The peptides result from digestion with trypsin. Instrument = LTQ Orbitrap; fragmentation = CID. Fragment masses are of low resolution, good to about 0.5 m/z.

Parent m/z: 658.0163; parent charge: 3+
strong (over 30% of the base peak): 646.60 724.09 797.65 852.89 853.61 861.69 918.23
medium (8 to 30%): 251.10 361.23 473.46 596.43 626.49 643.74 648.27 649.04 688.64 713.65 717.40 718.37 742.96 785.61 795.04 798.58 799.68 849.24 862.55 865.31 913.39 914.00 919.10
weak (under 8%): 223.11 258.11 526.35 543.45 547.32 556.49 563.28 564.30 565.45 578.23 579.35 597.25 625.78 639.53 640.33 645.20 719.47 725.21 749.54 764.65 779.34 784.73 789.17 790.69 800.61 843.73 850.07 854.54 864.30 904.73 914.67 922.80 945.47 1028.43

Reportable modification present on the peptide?
No.

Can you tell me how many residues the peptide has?
Residue count: 17.

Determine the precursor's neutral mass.
The expression (m/z − 1.00728) × 3 evaluates to 1971.027 Da.

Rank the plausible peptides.
HLQFPAFADRLETAVEK
Assignment confidence: 98%
Next best: -

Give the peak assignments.
ion	m/z
y5	547.32
y8	945.47
y8++	473.46
y13++	724.09
y14++	797.65
y15++	861.69
y16++	918.23
b2	251.10
b4	526.35
b12++	713.65
b14++	799.68
b15++	849.24
b16++	913.39
y2-H2O	258.11
b3-H2O	361.23
a2	223.11

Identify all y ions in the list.
y5, y8, y13, y14, y15 and y16.